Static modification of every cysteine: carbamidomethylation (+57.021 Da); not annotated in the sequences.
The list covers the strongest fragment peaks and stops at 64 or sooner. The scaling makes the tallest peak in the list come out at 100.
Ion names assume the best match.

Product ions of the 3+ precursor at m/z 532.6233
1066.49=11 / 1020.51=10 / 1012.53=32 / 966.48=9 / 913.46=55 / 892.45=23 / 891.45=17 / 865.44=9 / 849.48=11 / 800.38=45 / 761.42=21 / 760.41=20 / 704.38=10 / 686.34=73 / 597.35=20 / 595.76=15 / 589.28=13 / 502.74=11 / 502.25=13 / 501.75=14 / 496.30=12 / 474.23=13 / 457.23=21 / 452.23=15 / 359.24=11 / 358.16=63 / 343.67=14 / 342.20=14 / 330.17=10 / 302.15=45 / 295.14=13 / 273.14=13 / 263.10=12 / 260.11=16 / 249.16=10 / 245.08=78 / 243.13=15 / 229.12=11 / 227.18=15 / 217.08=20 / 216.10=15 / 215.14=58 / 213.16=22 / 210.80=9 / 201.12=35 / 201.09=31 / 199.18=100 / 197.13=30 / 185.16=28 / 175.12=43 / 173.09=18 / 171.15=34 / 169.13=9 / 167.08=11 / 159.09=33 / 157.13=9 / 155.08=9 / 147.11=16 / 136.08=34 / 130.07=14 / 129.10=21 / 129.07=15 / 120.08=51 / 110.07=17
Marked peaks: 110.07 = imm. H; 136.08 = imm. Y; 175.12 = y1; 199.18 = a2; 227.18 = b2; 295.14 = y4²⁺; 342.20 = b3; 343.67 = y5²⁺; 358.16 = int(IDE); 452.23 = y3; 457.23 = y7²⁺; 589.28 = y4; 686.34 = y5; 800.38 = y6; 913.46 = y7; 1012.53 = y8
Best hit: LIDEIVINPHYNR
Certainty: 99%
Elemental formula: C72H114N20O21
Calculated monoisotopic mass: 1594.8467 Da
Precursor error: +0.8 ppm
Explained intensity: 37%
Bond coverage: 9 of 12
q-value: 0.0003
Stretches of unproven order: E4-I5, Y11-N12

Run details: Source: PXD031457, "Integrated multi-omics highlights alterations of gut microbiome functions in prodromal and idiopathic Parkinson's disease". Conditions of this sample: organism: human gut metagenome; material: feces. Proteins were subjected to digestion with trypsin. MS/MS acquired on Q Exactive HF.